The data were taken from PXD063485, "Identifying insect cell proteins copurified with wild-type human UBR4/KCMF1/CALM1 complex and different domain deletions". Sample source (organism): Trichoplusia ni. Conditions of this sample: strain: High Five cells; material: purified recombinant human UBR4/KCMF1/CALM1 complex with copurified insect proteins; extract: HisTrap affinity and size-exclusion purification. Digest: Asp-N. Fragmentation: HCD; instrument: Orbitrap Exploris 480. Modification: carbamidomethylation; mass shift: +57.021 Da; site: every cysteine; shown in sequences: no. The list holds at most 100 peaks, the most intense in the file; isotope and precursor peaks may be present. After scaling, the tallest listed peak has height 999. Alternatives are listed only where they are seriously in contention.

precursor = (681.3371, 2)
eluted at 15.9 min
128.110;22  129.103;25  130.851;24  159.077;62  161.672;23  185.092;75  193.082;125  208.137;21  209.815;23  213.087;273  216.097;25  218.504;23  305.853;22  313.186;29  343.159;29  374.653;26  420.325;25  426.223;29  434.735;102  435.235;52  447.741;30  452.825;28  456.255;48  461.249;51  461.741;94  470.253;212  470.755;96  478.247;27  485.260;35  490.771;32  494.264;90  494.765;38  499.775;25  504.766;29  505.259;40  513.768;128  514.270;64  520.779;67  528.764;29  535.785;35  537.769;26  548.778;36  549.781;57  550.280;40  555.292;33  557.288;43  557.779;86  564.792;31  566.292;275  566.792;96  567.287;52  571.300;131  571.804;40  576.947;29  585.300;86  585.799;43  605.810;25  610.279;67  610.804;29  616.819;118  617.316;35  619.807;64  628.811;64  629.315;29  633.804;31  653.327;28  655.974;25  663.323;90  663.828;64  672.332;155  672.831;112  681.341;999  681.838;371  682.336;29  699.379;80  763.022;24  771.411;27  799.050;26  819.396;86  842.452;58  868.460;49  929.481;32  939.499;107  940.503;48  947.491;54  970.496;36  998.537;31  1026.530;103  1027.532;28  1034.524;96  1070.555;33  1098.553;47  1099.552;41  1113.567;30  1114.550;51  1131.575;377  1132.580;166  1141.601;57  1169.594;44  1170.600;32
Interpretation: (ac)-STPSKRPSSQASS (very strong)
Theoretical neutral mass: 1360.6583 Da; Intensity explained: 61%; Backbone bonds with an ion: 10 of 12; Protein's organism: Trichoplusia ni; Measured neutral mass: 1360.660 Da; Residues whose order the peaks leave open: P7-S9
Fragment assignments: 159.077 -> internal AS, 185.092 -> internal PS, 193.082 -> y2, 213.087 -> b2-H2O, 216.097 -> internal SQ, 313.186 -> internal PSK, 549.781 -> b10++, 550.280 -> b10++ M+1, 557.288 -> y11-H2O++, 557.779 -> y11-NH3++, 566.292 -> y11++, 566.792 -> y11++ M+1, 585.300 -> b11++, 585.799 -> b11++ M+1, 616.819 -> y12++, 617.316 -> y12++ M+1, 619.807 -> b12-H2O++, 628.811 -> b12++, 629.315 -> b12++ M+1, 672.332 -> prec-H2O++, 672.831 -> prec-H2O++ M+1, 681.341 -> prec++, 681.838 -> prec++ M+1, 682.336 -> prec++ M+2, 699.379 -> b6, 819.396 -> y8, 929.481 -> y9-H2O, 947.491 -> y9, 970.496 -> b9, 1034.524 -> y10, 1070.555 -> a10, 1098.553 -> b10, 1099.552 -> b10 M+1, 1113.567 -> y11-H2O, 1114.550 -> y11-NH3, 1131.575 -> y11, 1132.580 -> y11 M+1, 1141.601 -> a11, 1169.594 -> b11, 1170.600 -> b11 M+1